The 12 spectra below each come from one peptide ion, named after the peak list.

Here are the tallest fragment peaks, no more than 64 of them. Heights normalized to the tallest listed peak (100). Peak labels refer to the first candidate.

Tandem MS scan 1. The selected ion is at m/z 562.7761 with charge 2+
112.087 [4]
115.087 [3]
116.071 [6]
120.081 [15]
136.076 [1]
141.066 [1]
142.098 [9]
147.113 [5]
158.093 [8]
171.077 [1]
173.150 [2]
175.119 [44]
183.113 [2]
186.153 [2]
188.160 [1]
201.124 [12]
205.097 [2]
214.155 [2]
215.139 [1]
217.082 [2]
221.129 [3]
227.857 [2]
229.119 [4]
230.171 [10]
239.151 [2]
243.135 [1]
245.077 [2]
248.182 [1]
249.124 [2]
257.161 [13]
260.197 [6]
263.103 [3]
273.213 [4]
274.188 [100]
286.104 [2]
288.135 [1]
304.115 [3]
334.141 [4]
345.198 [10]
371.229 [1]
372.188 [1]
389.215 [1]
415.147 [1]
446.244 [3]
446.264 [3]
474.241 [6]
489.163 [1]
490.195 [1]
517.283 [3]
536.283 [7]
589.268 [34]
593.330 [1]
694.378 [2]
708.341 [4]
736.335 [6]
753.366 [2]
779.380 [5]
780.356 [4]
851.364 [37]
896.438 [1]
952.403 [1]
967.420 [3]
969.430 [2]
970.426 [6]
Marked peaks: y1 +R (175.119), y2 +V (274.188), y3 +D (389.215), y4 +F (536.283), y6 +ED (780.356), b1 +(tmt)-D (345.198), b2 +E (474.241), b3 +D (589.268), b4 +F (736.335), b5 +D (851.364), y1-NH3 (158.093), y2-NH3 (257.161), y3-NH3 (372.188), a2 (446.244), a4 (708.341), internal-ED-CO (217.082), internal-ED (245.077), internal-DF (263.103), imm. R-NH3 (112.087), imm. F (120.081), cleaved tag (230.171)
Proposed peptide: (tmt)-DEDFDVR (99%)
Chemical formula: C45[13C]4H74N11[15N]O18

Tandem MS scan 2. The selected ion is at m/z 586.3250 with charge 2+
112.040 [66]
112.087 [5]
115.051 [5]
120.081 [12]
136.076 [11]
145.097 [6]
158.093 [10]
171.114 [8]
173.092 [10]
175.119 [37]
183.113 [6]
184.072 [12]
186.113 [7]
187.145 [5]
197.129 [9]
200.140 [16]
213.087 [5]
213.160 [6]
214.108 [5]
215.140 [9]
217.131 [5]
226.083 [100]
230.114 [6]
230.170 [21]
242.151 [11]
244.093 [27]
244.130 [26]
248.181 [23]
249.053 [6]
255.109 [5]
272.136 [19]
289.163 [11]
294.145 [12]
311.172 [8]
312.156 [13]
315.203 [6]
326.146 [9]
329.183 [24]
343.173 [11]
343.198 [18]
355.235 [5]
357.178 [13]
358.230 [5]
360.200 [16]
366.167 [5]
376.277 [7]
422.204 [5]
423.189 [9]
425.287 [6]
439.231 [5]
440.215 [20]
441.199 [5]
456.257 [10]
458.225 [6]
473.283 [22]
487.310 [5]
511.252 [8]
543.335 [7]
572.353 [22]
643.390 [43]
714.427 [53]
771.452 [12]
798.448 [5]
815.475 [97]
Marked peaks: y1 +R (175.119), y2 +N (289.163), y3 +A (360.200), y4 +I (473.283), y5 +V (572.353), y6 +A (643.390), y7 +A (714.427), y8 +T (815.475), b2 +(ac)-SN (244.093), b3 +I (357.178), b4 +T (458.225), y1-NH3 (158.093), y2-NH3 (272.136), y3-NH3 (343.173), y4-NH3 (456.257), y8-NH3 (798.448), b2-H2O (226.083), b4-H2O (440.215), b4-NH3 (441.199), b5-H2O (511.252), a3 (329.183), internal-TA-CO (145.097), internal-AV (171.114), internal-TA (173.092), internal-IT-CO (187.145), internal-IT-H2O (197.129), internal-VI (213.160), internal-IT (215.140), internal-AAV (242.151), internal-TAA (244.130), internal-TAAV (343.198), internal-AAVI (355.235), imm. R-NH3 (112.087)
Proposed peptide: (ac)-SNITAAVIANR (99%)
Chemical formula: C49H86N16O17
Species: Drosophila melanogaster

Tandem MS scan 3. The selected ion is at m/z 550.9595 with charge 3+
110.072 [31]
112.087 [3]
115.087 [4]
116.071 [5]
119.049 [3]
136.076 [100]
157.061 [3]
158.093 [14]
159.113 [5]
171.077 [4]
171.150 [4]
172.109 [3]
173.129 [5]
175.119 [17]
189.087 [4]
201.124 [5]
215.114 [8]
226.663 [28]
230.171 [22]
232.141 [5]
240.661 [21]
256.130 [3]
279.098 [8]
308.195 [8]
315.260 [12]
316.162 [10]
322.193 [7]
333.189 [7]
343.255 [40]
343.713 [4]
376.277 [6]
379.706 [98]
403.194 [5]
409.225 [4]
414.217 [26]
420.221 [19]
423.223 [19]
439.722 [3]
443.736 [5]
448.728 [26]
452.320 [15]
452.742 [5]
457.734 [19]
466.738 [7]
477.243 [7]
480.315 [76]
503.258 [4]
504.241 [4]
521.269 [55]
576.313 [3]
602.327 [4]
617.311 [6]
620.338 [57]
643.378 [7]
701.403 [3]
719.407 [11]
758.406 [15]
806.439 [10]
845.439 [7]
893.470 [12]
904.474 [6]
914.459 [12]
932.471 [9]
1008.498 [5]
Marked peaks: y1 +R (175.119), y2 +G (232.141), y3 +T (333.189), y4 +S (420.221), y5 +T (521.269), y6 +V (620.338), y7 +V (719.407), y8 +S (806.439), y9 +S (893.470), y10 +D (1008.498), b1 +(tmt)-L (343.255), b2 +H (480.315), b2^2 (240.661), b3 +Y (643.378), b3^2 (322.193), b4 +D (758.406), b4^2 (379.706), b5 +S (845.439), b5^2 (423.223), b6 +S (932.471), b6^2 (466.738), y1-NH3 (158.093), y2-NH3 (215.114), y3-NH3 (316.162), y4-NH3 (403.194), y5-H2O (503.258), y5-NH3 (504.241), y6-H2O (602.327), y7-H2O (701.403), b5-H2O^2 (414.217), b6-H2O (914.459), b6-H2O^2 (457.734), a1 (315.260), a2 (452.320), a6 (904.474), internal-TS-H2O (171.077), internal-VT-CO (173.129), internal-TS (189.087), internal-VT (201.124), internal-YD (279.098), imm. H (110.072), imm. R-NH3 (112.087), imm. Y (136.076), cleaved tag (230.171)
Proposed peptide: (tmt)-LHYDSSVVTSTGR (99%)
Chemical formula: C68[13C]4H116N19[15N]O24
Species: Drosophila melanogaster

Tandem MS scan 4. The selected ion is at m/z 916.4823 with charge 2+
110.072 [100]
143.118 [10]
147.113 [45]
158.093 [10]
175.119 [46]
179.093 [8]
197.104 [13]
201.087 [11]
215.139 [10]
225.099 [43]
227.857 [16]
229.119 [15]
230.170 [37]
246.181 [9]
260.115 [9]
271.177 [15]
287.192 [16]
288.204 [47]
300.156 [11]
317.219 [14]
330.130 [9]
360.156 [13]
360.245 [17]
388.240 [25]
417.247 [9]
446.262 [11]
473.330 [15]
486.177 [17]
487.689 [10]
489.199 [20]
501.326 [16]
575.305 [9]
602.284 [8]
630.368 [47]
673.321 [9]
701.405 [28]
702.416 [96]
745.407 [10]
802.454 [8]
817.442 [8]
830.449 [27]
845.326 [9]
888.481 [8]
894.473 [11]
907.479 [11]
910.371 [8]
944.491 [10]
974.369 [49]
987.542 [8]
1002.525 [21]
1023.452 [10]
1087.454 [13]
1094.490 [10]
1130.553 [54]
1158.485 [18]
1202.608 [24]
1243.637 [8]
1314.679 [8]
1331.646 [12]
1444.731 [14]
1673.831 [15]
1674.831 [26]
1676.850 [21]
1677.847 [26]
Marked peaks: y1 +R (175.119), y2 +L (288.204), y3 +E (417.247), y6 +LAT (702.416), y7 +D (817.442), y8 +A (888.481), y9 +N (1002.525), y11 +AE (1202.608), y12 +E (1331.646), y13 +L (1444.731), b1 +(tmt)-G (287.192), b2 +T (388.240), b3 +L (501.326), b4 +E (630.368), b5 +A (701.405), b6 +E (830.449), b7 +N (944.491), b9 +AD (1130.553), b10 +L (1243.637), b11 +A (1314.679), y1-NH3 (158.093), y2-NH3 (271.177), a2 (360.245), a3 (473.330), a6 (802.454), prec-H2O^2 (907.479), internal-EA (201.087), internal-TL (215.139), internal-DL (229.119), internal-ADL (300.156), internal-EAE (330.130), cleaved tag (230.170)
Proposed peptide: (tmt)-GTLEAENADLATELR (99%)
Chemical formula: C74[13C]4H131N20[15N]O29

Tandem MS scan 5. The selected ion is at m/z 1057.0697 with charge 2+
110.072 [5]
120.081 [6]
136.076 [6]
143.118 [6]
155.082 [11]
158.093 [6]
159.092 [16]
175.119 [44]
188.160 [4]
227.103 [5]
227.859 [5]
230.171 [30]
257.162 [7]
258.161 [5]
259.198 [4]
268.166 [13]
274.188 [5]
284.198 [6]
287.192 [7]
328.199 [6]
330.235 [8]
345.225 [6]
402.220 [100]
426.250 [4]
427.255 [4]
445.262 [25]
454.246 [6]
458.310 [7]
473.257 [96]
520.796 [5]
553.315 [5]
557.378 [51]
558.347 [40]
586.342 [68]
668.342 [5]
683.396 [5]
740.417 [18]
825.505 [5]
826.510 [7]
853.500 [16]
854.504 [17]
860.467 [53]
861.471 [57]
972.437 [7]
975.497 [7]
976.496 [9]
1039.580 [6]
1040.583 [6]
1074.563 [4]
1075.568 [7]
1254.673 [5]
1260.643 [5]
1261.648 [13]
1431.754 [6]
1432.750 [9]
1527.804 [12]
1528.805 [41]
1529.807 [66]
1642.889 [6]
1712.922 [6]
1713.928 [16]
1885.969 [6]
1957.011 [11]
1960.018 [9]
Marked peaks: y1 +R (175.119), y2 +V (274.188), y3 +A (345.225), y4 +L (458.310), y5 +V (557.378), y8 +GMD (860.467), y9 +D (975.497), y10 +V (1074.563), y11 +W (1260.643), y14 +PGI (1527.804), b1 +(tmt)-G (287.192), b2 +D (402.220), b3 +A (473.257), b4 +L (586.342), b5 +P (683.396), b6 +G (740.417), b7 +I (853.500), b8 +W (1039.580), y1-NH3 (158.093), y2-NH3 (257.162), y3-NH3 (328.199), a1 (259.198), a3 (445.262), a4 (558.347), a7 (825.505), internal-PG (155.082), internal-LPG (268.166), internal-VLA (284.198), internal-PGIW (454.246), internal-PGIWV (553.315), internal-PGIWVD (668.342), imm. W (159.092), cleaved tag (230.171), b7+i (854.504), y8+i (861.471), y9+i (976.496), b8+i (1040.583)
Proposed peptide: (tmt)-GDALPGIWVDGMDVLAVR (99%)
Chemical formula: C92[13C]4H154N23[15N]O27S

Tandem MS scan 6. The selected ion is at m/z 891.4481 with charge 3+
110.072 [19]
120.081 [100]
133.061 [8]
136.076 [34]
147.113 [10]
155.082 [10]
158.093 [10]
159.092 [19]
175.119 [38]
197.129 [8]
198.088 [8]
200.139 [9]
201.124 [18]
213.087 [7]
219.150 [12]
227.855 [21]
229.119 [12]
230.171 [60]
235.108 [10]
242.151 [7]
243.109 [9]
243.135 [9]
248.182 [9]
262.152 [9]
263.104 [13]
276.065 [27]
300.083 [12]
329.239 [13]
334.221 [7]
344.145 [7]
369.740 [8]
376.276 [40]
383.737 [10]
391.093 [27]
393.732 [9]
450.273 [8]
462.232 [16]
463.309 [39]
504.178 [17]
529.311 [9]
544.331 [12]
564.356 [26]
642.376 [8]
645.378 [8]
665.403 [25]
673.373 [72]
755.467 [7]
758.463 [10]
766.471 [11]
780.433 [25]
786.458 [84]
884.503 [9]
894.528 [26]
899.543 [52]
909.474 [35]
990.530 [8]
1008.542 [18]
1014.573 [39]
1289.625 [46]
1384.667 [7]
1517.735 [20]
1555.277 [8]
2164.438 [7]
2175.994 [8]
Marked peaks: y1 +K(tmt) (376.276), y2 +S (463.309), y3 +T (564.356), y4 +T (665.403), y5 +D (780.433), y6 +E (909.474), y7 +V (1008.542), b1 +(tmt)-V (329.239), b3 +SQ (544.331), b4 +E (673.373), b5 +L (786.458), b6 +I (899.543), b7 +D (1014.573), b9 +C(cam)D (1289.625), b11 +ID (1517.735), y7-H2O (990.530), a4 (645.378), a5 (758.463), internal-ID-CO (201.124), internal-ID (229.119), internal-DF-CO (235.108), internal-EL (243.135), internal-DF (263.104), internal-DC(cam) (276.065), internal-DID (344.145), internal-DC(cam)D (391.093), internal-IDC(cam)D (504.178), imm. F (120.081), cleaved tag (230.171)
Proposed peptide: (tmt)-VSQELIDC(cam)DIDFVEDTTSK(tmt) (99%)
Chemical formula: C109[13C]8H188N24[15N]2O42S
Species: Drosophila melanogaster

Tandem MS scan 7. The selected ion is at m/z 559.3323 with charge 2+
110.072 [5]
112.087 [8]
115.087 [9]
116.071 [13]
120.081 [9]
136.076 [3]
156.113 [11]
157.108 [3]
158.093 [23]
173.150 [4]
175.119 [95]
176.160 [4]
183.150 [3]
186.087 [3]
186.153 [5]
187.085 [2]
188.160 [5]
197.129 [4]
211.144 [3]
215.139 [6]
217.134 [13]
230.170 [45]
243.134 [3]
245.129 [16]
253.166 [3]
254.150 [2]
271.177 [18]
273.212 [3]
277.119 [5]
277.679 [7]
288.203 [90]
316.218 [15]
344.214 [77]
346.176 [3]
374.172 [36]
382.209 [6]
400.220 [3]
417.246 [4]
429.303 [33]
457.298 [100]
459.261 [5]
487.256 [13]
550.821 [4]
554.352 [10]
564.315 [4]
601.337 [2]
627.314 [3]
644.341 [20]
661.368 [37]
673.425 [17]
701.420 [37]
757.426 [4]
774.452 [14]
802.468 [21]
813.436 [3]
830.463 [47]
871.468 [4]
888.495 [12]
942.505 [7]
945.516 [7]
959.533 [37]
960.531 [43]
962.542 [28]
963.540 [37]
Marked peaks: y1 +R (175.119), y2 +I (288.203), y3 +E (417.246), y4 +F (564.315), y5 +P (661.368), y6 +L (774.452), b1 +(tmt)-N (344.214), b2 +L (457.298), b3 +P (554.352), b4 +F (701.420), b5 +E (830.463), y1-H2O (157.108), y1-NH3 (158.093), y2-NH3 (271.177), y3-NH3 (400.220), y5-NH3 (644.341), y6-NH3 (757.426), b5-NH3 (813.436), a1 (316.218), a2 (429.303), a4 (673.425), a5 (802.468), prec-NH3^2 (550.821), internal-LP-CO (183.150), internal-LP (211.144), internal-EI-CO (215.139), internal-PF-CO (217.134), internal-EI (243.134), internal-PF (245.129), internal-FE (277.119), internal-PFE (374.172), internal-LPFE (487.256), imm. R-NH3 (112.087), imm. F (120.081), cleaved tag (230.170)
Proposed peptide: (tmt)-NLPFEIR (99%)
Chemical formula: C49[13C]4H85N12[15N]O13
Species: Drosophila melanogaster

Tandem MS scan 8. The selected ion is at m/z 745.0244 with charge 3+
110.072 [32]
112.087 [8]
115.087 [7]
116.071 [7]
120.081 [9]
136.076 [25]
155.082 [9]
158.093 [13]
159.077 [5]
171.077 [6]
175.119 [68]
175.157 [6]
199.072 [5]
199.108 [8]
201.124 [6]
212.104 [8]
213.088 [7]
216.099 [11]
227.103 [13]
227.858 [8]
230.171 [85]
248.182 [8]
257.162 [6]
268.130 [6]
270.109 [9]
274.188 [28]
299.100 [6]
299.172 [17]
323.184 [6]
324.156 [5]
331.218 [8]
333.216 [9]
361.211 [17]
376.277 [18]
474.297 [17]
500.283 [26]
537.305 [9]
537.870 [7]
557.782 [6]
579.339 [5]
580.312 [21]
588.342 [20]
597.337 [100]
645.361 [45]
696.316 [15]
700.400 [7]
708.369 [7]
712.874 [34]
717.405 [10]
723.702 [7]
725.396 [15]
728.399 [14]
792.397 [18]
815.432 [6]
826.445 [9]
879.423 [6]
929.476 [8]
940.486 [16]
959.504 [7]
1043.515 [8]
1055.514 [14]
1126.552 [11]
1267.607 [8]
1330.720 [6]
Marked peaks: y1 +R (175.119), y2 +V (274.188), y4 +PE (500.283), y5 +P (597.337), y5^2 (299.172), y6 +Q (725.396), y7 +T (826.445), y8 +N (940.486), y9 +D (1055.514), y10 +A (1126.552), b1 +(tmt)-M (361.211), b2 +L (474.297), b3 +N (588.342), b4 +G (645.361), b5 +M(ox) (792.397), b6 +S (879.423), y1-NH3 (158.093), y2-NH3 (257.162), y5-NH3 (580.312), y6-NH3 (708.369), b5-CH4SO (728.399), b6-CH4SO (815.432), b7-CH4SO (929.476), b8-CH4SO (1043.515), a1 (333.216), internal-PE-CO (199.108), internal-NT (216.099), internal-PE (227.103), internal-PPE (324.156), imm. R-NH3 (112.087), cleaved tag (230.171)
Proposed peptide: (tmt)-MLNGM(ox)SNNADNTQPPEVR (99%)
Chemical formula: C87[13C]4H150N27[15N]O33S2
Species: Drosophila melanogaster

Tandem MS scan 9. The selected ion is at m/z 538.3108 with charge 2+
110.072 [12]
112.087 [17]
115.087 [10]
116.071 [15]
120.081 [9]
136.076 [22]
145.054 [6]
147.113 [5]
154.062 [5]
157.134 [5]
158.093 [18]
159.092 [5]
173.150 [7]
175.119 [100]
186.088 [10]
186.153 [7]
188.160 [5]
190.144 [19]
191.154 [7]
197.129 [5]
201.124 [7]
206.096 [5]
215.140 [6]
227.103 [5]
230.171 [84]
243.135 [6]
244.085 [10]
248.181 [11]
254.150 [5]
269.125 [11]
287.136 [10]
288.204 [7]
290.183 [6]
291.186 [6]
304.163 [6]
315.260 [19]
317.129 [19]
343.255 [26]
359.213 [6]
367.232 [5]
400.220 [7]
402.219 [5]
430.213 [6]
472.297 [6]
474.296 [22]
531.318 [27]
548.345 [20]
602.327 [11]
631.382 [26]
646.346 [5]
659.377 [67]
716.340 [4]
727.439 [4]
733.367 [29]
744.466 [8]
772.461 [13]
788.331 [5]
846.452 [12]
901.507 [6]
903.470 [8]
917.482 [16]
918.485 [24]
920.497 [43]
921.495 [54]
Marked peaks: y1 +R (175.119), y2 +E (304.163), y5 +GQI (602.327), y6 +M (733.367), b1 +(tmt)-I (343.255), b2 +M (474.296), b3 +G (531.318), b4 +Q (659.377), b5 +I (772.461), b6 +E (901.507), y1-NH3 (158.093), y2-NH3 (287.136), y3-NH3 (400.220), y6-NH3 (716.340), a1 (315.260), a4 (631.382), a5 (744.466), internal-MGQ (317.129), internal-MGQI (430.213), imm. R-NH3 (112.087), cleaved tag (230.171)
Proposed peptide: (tmt)-IMGQIER (95%)
Chemical formula: C43[13C]4H83N12[15N]O13S

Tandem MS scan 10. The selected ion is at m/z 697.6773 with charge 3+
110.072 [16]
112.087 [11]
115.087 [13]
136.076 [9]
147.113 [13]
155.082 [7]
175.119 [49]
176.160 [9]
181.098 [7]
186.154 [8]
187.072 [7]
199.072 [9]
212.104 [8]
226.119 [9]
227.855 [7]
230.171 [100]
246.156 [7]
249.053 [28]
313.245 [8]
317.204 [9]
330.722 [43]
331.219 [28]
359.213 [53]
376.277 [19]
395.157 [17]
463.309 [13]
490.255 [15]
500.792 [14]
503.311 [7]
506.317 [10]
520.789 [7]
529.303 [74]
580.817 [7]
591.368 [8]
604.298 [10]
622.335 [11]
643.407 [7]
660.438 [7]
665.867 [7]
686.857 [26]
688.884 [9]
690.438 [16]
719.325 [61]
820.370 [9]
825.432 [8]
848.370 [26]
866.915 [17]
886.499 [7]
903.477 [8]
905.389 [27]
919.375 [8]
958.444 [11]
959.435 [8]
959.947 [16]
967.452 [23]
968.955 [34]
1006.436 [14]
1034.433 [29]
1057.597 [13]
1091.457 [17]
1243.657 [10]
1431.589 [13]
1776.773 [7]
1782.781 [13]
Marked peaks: y1 +R (175.119), y3 +QK(tmt) (660.438), y3^2 (330.722), y6^2 +PQD (500.792), y7 +G (1057.597), y7^2 (529.303), y9 +GE (1243.657), y9^2 (622.335), y10^2 +E (686.857), y13^2 +MND (866.915), b1 +(tmt)-E (359.213), b2 +M (490.255), b3 +N (604.298), b4 +D (719.325), b5 +E (848.370), b6 +G (905.389), b7 +E (1034.433), b8 +G (1091.457), b11 +PQD (1431.589), y3-NH3 (643.407), y5-NH3 (886.499), y7-NH3^2 (520.789), a1 (331.219), a5 (820.370), a7 (1006.436), internal-GP (155.082), internal-EG (187.072), internal-PQ (226.119), imm. R-NH3 (112.087), cleaved tag (230.171)
Proposed peptide: (tmt)-EMNDEGEGPQDQK(tmt)R (99%)
Chemical formula: C79[13C]8H141N23[15N]2O32S
Species: Drosophila melanogaster

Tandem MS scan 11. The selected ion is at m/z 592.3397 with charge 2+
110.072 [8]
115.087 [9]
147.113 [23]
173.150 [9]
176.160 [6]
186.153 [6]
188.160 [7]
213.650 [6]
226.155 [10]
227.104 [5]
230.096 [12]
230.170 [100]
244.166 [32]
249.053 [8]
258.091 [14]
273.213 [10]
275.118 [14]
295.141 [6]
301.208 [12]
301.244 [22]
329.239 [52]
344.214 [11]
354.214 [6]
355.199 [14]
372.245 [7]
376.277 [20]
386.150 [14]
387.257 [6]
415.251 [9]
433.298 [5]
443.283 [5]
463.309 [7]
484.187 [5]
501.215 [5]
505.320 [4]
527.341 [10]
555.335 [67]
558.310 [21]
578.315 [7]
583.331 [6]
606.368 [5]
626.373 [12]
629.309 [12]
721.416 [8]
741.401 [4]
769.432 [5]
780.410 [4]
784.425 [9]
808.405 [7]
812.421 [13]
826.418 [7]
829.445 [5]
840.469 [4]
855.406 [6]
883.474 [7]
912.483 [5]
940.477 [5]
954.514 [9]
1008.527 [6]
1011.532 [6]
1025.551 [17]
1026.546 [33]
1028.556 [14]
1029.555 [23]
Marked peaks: y1 +K(tmt) (376.277), y2 +S (463.309), y3 +Y (626.373), y4 +D (741.401), y6 +AA (883.474), b1 +(tmt)-A (301.208), b2 +A (372.245), b3 +A (443.283), b4 +D (558.310), b6 +YS (808.405), a1 (273.213), a6 (780.410), prec-H2O^2 (583.331), cleaved tag (230.170)
Proposed peptide: (tmt)-AAADYSK(tmt) (99%)
Chemical formula: C47[13C]8H88N10[15N]2O16

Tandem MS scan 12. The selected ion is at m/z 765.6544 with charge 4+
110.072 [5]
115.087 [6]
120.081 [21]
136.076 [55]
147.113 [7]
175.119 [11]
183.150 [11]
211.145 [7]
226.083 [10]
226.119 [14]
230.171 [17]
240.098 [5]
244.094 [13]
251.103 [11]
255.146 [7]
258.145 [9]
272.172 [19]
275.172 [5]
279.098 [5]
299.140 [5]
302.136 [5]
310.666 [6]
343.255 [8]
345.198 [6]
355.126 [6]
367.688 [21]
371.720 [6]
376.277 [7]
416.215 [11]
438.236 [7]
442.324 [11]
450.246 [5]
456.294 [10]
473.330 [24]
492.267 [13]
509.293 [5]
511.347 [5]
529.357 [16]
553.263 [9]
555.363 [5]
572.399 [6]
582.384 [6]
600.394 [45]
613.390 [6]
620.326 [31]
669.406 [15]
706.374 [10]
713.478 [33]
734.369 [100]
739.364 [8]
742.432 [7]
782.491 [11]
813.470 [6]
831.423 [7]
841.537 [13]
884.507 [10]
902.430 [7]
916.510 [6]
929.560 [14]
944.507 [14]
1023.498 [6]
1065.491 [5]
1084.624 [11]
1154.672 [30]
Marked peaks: y1 +R (175.119), y2 +P (272.172), y4 +AI (456.294), y5 +V (555.363), y6 +N (669.406), y7 +L (782.491), y8 +F (929.560), y10 +PQ (1154.672), b1 +(tmt)-L (343.255), b2 +V (442.324), b3 +S (529.357), b4 +A (600.394), b5 +L (713.478), b6 +Q (841.537), b8 +QD (1084.624), y2-NH3 (255.146), b3-H2O (511.347), b4-H2O (582.384), a4 (572.399), internal-IP-CO (183.150), internal-IP (211.145), internal-PQ (226.119), internal-QD (244.094), internal-YS (251.103), internal-VSA (258.145), internal-DY (279.098), imm. F (120.081), imm. Y (136.076), cleaved tag (230.171)
Proposed peptide: (tmt)-LVSALQQDYSAQDQEPQFLNVAIPR (99%)
Chemical formula: C133[13C]4H216N35[15N]O43
Species: Drosophila melanogaster

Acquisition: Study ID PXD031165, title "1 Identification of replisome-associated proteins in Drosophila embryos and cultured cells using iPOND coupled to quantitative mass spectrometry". This one is from Drosophila melanogaster. Experimental condition: extract: iPOND streptavidin pull-down of EdU-labelled nascent chromatin; multiplexed conditions: EdU pulse and thymidine chase replicates. The digest was prepared with trypsin. Frag. method: HCD.